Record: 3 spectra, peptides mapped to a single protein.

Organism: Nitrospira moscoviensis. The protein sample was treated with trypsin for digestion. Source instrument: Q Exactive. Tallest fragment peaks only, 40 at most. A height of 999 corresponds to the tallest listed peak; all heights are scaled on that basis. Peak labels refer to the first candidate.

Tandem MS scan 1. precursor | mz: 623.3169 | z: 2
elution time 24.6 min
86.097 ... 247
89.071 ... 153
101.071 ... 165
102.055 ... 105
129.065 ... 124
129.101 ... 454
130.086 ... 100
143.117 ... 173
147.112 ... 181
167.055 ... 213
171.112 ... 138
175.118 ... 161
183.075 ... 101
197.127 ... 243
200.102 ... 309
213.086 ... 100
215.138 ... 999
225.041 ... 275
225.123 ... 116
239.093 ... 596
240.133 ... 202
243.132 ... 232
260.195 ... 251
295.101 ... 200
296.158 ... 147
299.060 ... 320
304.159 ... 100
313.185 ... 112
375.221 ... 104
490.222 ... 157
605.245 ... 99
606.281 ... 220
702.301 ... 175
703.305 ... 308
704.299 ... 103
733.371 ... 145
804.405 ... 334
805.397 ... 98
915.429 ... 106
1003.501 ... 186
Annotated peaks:
y1 147.112
y2 260.195
y3 375.221
y6 733.371
y7 804.405
y9 1003.501
b2 243.132
y1-H2O 129.101
y1-NH3 130.086
y8-NH3 915.429
b2-H2O 225.123
b3-H2O 296.158
a1 102.055
a2 215.138
internal-IAQ 313.185
imm. L/I 86.097
imm. Q 101.071
Best candidate: EIAQAEQTDIK, 0.99

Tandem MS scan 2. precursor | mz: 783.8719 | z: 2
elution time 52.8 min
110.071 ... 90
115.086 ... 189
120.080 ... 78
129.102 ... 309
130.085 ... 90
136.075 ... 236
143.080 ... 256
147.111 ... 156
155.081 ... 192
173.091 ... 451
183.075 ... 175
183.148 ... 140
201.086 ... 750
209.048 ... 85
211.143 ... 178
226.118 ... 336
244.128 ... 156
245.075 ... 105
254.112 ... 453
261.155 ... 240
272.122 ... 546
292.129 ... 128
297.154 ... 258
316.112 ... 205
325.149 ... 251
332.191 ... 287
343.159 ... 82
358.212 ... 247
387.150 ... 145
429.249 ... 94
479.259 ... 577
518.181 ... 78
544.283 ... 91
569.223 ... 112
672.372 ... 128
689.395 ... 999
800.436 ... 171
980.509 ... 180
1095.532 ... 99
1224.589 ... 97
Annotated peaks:
y1 147.111
y2 261.155
y3 332.191
y4 479.259
y6 689.395
y8 980.509
y9 1095.532
y10 1224.589
b2 201.086
b3 272.122
b4 343.159
y1-H2O 129.102
y1-NH3 130.085
y6-NH3 672.372
b2-H2O 183.075
b3-H2O 254.112
b4-H2O 325.149
b6-H2O 569.223
a2 173.091
a3 244.128
internal-AA-CO 115.086
internal-AA 143.080
internal-PI-CO 183.148
internal-PI 211.143
internal-QP 226.118
internal-ED 245.075
internal-YQ 292.129
internal-AED 316.112
internal-PIF 358.212
internal-AAED 387.150
internal-PIFA 429.249
imm. F 120.080
imm. Y 136.075
Best candidate: EAAAEDYQPIFANK, 0.99

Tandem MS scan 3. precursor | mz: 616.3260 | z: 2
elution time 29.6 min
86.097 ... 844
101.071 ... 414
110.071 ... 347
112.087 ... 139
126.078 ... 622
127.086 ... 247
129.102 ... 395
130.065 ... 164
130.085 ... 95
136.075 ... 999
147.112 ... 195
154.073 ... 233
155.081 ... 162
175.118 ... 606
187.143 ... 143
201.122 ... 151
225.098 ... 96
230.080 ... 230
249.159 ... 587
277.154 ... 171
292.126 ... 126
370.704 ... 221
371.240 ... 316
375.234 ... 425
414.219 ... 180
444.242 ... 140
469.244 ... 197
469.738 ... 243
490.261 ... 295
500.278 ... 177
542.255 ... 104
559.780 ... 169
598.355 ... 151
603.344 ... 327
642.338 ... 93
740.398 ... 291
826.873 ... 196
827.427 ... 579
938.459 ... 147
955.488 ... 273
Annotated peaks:
y1 175.118
y3 375.234
y4 490.261
y5 603.344
y6 740.398
y6^2 370.704
y7 827.427
y7^2 414.219
y8 955.488
y9^2 559.780
b2 277.154
y8-NH3 938.459
y8-H2O^2 469.244
y8-NH3^2 469.738
a2 249.159
internal-IS 201.122
internal-SH 225.098
internal-YQ 292.126
imm. L/I 86.097
imm. Q 101.071
imm. H 110.071
imm. R-NH3 112.087
imm. Y 136.075
Best candidate: IYQSHLDISR, 0.90

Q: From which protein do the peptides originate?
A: Putative Universal stress protein UspA (Modular protein) (NITMOv2_0498, A0A0K2G7V8).

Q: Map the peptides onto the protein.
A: IYQSHLDISR (250-259), EIAQAEQTDIK (260-270), EAAAEDYQPIFANK (568-581).

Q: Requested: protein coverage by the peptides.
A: Covered: 35 of 701 residues = 5%.